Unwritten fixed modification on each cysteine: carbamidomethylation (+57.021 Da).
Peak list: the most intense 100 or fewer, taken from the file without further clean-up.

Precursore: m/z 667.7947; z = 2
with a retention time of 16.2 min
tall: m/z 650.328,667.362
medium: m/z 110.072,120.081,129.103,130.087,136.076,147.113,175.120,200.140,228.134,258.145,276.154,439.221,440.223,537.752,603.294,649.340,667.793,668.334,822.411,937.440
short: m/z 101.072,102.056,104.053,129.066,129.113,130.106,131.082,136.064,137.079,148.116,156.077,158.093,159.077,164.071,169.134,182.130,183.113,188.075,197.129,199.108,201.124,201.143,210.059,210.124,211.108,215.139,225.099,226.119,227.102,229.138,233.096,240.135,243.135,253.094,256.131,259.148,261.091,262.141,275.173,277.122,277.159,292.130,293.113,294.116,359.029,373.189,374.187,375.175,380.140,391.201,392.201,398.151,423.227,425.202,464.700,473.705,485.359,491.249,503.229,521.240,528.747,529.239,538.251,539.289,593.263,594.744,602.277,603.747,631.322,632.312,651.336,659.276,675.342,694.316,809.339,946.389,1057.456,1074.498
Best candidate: MEHDFRENEK
Posterior probability: 0.99
Monoisotopic mass: 1333.5721 Da
Error: +2.1 ppm
Bond coverage: 7 of 9
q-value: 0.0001
From protein: Myosin-11 (nmy-1, Q20641)
Observed mass: 1333.575 Da
Annotation: y1 147.113; y2 276.154; y5 675.342; y6 822.411; y7 937.440; y8 1074.498; y8^2+ 537.752; y9^2+ 602.277; b2 261.091; b3 398.151; b9^2+ 594.744; y1-18 129.103; y1-17 130.087; y2-18 258.145; y8-18^2+ 528.747; y8-17^2+ 529.239; y9-18^2+ 593.263; b3-18 380.140; a2 233.096; p-17^2+ 659.276; p^2+ 667.793; Imm-E 102.056; Imm-M 104.053; Imm-H 110.072; Imm-F 120.081; Imm-R 129.113; y1-18 isotope 130.106; y1 isotope 148.116; y2-18 isotope 259.148; y8^2+ isotope 538.251

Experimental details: The study covers Caenorhabditis elegans and Homo sapiens. The proteins underwent trypsin digestion. Acquisition: HCD on Q Exactive HF.